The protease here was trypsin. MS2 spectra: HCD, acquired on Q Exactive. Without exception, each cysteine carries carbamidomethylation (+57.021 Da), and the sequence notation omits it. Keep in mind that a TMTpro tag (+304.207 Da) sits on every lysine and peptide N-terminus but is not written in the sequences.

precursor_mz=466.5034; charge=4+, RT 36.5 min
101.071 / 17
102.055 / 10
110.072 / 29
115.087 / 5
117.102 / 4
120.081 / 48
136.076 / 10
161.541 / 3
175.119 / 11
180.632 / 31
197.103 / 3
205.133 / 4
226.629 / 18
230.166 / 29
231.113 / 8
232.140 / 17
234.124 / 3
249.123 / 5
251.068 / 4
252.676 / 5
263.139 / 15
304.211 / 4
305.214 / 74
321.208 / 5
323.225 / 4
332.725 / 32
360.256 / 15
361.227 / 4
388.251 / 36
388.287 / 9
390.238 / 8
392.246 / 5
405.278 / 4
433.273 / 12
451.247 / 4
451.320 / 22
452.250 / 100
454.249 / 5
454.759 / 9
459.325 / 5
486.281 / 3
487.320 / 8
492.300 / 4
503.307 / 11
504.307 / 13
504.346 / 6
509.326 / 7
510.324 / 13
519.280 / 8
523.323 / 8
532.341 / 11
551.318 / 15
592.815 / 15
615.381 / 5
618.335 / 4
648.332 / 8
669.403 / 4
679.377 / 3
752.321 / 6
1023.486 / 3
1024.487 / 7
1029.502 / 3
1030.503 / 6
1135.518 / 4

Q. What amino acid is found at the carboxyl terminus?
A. Residue: lysine (K).

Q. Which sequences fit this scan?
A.
* M[+15.9949]VQFEEN[+0.9840]GRK | firm

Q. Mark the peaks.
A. 101.071 (Q immonium) | 102.055 (E immonium) | 120.081 (F immonium) | 304.211 (y2++) | 305.214 (tag ion) | 332.725 (y3++) | 390.238 (y4++) | 451.320 (y1+) | 452.250 (b1+) | 454.759 (y5++) | 487.320 (b2-CH4SO+) | 519.280 (y6++) | 523.323 (a2+) | 551.318 (b2+) | 592.815 (y7++) | 615.381 (b3-CH4SO+) | 648.332 (y8-NH3++) | 679.377 (b3+)